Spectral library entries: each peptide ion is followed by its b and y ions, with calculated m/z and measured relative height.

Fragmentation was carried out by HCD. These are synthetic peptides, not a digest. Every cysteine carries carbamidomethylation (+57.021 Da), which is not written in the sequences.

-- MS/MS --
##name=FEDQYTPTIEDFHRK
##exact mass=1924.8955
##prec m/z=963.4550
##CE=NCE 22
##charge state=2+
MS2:
1142.595 ... 100 y9
767.886 ... 56 y12++
1243.643 ... 53 y10
825.400 ... 32 y13++
1406.706 ... 25 y11
784.315 ... 24 b6
587.341 ... 23 y4
702.368 ... 17 y5
683.267 ... 17 b5
1339.569 ... 16 b11
1623.696 ... 15 b13
831.411 ... 14 y6

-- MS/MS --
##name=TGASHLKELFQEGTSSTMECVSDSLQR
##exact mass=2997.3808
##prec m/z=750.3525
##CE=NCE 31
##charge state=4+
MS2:
750.378 ... 100 b14++
705.353 ... 62 y6
804.421 ... 19 y7
503.294 ... 16 y4
964.452 ... 14 y8
618.321 ... 13 y5
175.119 ... 12 y1
887.934 ... 7 b17++
303.178 ... 6 y2
1093.494 ... 6 y9
793.894 ... 5 b15++
1017.975 ... 5 b19++
953.454 ... 4 b18++
567.289 ... 4 b6
671.344 ... 4 b12++
937.510 ... 4 b9
606.822 ... 3 b11++
824.426 ... 3 b8
416.262 ... 3 y3
966.452 ... 2 y26+++
454.204 ... 2 b5
1341.680 ... 2 b12
837.410 ... 2 b16++
699.854 ... 2 b13++
159.076 ... 2 b2
482.729 ... 2 y8++
230.114 ... 1 b3
353.180 ... 1 y6++
542.793 ... 1 b10++
500.588 ... 1 b14+++

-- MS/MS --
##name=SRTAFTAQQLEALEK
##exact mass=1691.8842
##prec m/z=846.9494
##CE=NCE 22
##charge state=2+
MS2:
1417.743 ... 100 b13
460.277 ... 99 y4
1546.786 ... 97 b14
652.833 ... 93 b12++
1233.622 ... 92 b11
773.897 ... 80 b14++
276.155 ... 79 y2
147.113 ... 60 y1
709.375 ... 59 b13++
1304.659 ... 56 b12
389.239 ... 38 y3
589.319 ... 38 y5
617.315 ... 36 b11++
1449.758 ... 23 y13
735.378 ... 23 b7
1029.557 ... 19 y9
702.403 ... 17 y6
244.140 ... 16 b2
563.294 ... 16 b5

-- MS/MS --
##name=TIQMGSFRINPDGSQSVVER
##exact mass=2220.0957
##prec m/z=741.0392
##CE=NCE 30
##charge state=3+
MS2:
874.440 ... 100 y16++
939.960 ... 95 y17++
1003.989 ... 87 y18++
861.442 ... 36 y8
343.198 ... 35 b3
215.139 ... 34 b2
175.119 ... 20 y1
845.929 ... 18 y15++
537.265 ... 16 y10++
1073.522 ... 15 y10
1148.588 ... 13 b10
802.413 ... 13 y14++
959.478 ... 12 b18++
717.389 ... 11 y6
804.421 ... 10 y7
589.330 ... 10 y5
976.469 ... 9 y9
909.944 ... 8 b17++